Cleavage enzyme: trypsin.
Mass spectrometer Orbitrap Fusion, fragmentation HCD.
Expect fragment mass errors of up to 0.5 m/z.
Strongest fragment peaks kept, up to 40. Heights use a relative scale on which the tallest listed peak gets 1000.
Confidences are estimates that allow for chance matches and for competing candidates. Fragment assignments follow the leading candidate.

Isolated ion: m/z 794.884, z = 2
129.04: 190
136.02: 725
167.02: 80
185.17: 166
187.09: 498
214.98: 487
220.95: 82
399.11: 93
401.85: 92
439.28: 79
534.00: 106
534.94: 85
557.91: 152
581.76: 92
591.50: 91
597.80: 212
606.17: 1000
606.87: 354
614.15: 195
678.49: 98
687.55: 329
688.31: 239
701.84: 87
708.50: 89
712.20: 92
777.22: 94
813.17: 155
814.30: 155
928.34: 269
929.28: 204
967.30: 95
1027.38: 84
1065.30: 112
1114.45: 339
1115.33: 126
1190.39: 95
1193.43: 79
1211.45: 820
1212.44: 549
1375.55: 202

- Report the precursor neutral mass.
  Neutral mass: 1587.753 Da; formula: (m/z − 1.00728) × 2.

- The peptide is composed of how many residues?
  Residue count: 14.

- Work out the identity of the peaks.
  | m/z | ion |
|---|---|
| 614.15 | y5 |
| 813.17 | y7 |
| 928.34 | y8 |
| 1027.38 | y9 |
| 1114.45 | y10 |
| 557.91 | y10(2+) |
| 1211.45 | y11 |
| 606.17 | y11(2+) |
| 687.55 | y12(2+) |
| 214.98 | b2 |
| 129.04 | y1-H2O |
| 1193.43 | y11-H2O |
| 187.09 | a2 |
| 136.02 | imm Y |
| 929.28 | y8 iso1 |
| 1115.33 | y10 iso1 |
| 1212.44 | y11 iso1 |

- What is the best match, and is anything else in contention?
  TLYPSVDAQHDSQK
Conf.: high, 99%

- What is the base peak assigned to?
  The identity of the m/z 606.17 peak is y11(2+): the last 11 residues (PSVDAQHDSQK), charge 2+.

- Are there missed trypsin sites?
  Zero.

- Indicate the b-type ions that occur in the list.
  b2.

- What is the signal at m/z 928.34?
  m/z 928.34: y8, the last 8 residues (DAQHDSQK), charge 1+.